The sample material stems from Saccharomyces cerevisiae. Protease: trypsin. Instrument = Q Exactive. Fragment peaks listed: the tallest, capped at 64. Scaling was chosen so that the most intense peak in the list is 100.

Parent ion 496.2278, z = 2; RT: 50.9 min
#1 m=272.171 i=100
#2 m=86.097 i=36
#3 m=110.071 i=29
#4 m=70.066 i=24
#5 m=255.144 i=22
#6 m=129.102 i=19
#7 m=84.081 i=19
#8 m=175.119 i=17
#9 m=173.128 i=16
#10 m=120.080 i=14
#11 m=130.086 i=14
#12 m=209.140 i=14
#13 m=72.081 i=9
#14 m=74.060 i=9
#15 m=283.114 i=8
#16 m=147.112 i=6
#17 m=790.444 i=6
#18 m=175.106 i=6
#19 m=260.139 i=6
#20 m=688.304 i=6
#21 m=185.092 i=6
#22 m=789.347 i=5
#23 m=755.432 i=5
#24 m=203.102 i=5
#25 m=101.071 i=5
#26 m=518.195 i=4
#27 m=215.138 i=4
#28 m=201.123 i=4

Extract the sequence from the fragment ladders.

Precursor at m/z 496.2278 and 2+, hence neutral mass 990.441 Da.

y ladder (C-terminus first), start = water + proton (19.018):
y1 175.119: +156.101 = R
y2 272.171: +97.052 = P
y? 688.304: +416.133 = residues not identified by this step
y? 789.347: +101.043 = T
From the final y ion to the whole peptide (MH+): 202.10 = possibly T + T

These steps get as far as [202.10]T[416.133]PR, leaving the gaps open.

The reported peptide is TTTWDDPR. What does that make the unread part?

202.10: TT, 202.095 by calculation
416.133: WDD, 416.133 by calculation
Whole peptide: calculated 990.441 Da, measured 990.441.

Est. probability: 98%
Annotation: imm(P) 70.066 | a1 74.060 | a2 175.106 | y1 175.119 | b2-H2O 185.092 | b2 203.102 | y2-NH3 255.144 | y2 272.171 | y5 688.304 | y6 789.347